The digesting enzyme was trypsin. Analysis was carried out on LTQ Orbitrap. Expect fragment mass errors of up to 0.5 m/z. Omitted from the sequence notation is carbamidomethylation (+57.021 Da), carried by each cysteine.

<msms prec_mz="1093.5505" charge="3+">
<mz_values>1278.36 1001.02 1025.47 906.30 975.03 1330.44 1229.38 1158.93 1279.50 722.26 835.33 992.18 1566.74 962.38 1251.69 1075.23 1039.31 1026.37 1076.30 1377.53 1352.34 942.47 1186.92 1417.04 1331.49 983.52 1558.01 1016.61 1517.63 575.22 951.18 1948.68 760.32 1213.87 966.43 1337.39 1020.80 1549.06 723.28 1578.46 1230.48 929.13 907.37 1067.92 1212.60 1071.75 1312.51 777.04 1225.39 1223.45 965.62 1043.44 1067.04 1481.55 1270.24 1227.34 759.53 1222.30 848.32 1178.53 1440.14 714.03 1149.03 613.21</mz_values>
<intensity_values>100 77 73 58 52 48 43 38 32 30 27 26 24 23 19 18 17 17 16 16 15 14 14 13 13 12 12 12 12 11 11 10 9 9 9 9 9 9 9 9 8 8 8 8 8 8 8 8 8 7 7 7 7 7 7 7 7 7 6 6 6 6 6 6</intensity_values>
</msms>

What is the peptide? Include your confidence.
TSVLDNFGKPAVTPADSSNVWWALFEEAVK
Assignment confidence: 99%

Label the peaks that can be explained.
575.22,y5
722.26,y6
835.33,y7
906.30,y8
1278.36,y10
1377.53,y11
1578.46,y13
1948.68,y17
975.03,y17^2
1025.47,y18^2
1158.93,y21^2
1223.45,y22^2
1251.69,y23^2
1440.14,y26^2
777.04,b7
962.38,b9
1229.38,b12
1330.44,b13
951.18,b19^2
1001.02,b20^2
1186.92,b22^2
1222.30,b23^2
1352.34,b25^2
1417.04,b26^2
1517.63,b28^2
1566.74,b29^2
613.21,b6-NH3
760.32,b7-NH3
1212.60,b12-NH3
1312.51,b13-H2O
942.47,b19-H2O^2
1270.24,b24-H2O^2
1075.23,y19^2 or y9-NH3
723.28,y6 iso1
907.37,y8 iso1
1230.48,b12 iso1
1279.50,y10 iso1
1331.49,b13 iso1